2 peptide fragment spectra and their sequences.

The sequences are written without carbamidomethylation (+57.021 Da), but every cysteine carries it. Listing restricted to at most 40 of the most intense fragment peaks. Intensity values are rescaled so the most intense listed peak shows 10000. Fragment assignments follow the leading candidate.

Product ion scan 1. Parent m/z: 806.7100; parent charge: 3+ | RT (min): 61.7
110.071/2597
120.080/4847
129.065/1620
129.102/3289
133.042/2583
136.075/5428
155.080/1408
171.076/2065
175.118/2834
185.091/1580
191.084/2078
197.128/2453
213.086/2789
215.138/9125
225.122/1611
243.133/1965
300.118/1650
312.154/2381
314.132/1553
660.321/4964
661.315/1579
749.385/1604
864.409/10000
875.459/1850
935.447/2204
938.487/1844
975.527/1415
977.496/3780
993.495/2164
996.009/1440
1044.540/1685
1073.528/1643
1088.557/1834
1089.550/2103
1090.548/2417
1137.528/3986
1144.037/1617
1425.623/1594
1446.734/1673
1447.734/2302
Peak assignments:
y1	175.118
y6	660.321
y8	864.409
y9	977.496
y10	1137.528
y12	1425.623
y20++	1144.037
b9	993.495
a2	191.084
imm H	110.071
imm F	120.080
imm C(cam)	133.042
Possible sequences:
#1 MSESGFKLLCQCLGFGSGHFR (prob. 90%)
Modifications: only the fixed ones
Mass error: +0.1 ppm
Bonds covered: 7 of 20
Source protein: Fibronectin (FN1, P02751)
Location: 2315-2335

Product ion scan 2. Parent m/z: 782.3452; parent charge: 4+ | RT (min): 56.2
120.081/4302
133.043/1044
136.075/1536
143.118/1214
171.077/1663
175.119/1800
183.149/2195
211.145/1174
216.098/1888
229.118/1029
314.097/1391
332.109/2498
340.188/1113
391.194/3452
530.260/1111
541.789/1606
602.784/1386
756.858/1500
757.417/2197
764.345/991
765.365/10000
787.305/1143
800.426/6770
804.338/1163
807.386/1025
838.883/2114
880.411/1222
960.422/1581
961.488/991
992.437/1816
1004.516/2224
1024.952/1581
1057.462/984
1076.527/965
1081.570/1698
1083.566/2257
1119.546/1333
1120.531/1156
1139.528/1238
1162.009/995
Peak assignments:
y3	391.194
y10++	602.784
y13++	765.365
y14++	838.883
y16++	992.437
y19++	1162.009
b2	216.098
b5	530.260
b7	804.338
y13-NH3++	756.858
b7-NH3	787.305
int. EDS-H2O	314.097
int. EDS	332.109
int. PIE	340.188
imm F	120.081
imm C(cam)	133.043
Possible sequences:
#1 TNTNVNCPIECFM(ox)PLDVQADREDSRE (prob. 90%)
Modifications: oxidation on M13
Mass error: +0.9 ppm
Bonds covered: 8 of 25
Source protein: Fibronectin (FN1, P02751)
Location: 2452-2477

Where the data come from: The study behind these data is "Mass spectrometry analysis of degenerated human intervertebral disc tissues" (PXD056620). Species of origin: Homo sapiens. FFPE sections lysed in SDS/TEAB, sonicated, S-Trap trypsin digestion, R3 desalting; nanoLC (UltiMate 3000) on Q Exactive HF Orbitrap, DDA, label-free. Recorded for this sample: material: intervertebral disc; clinical group: degenerative disc disease. The proteins underwent trypsin digestion. Spectra from Q Exactive HF, fragmentation method HCD.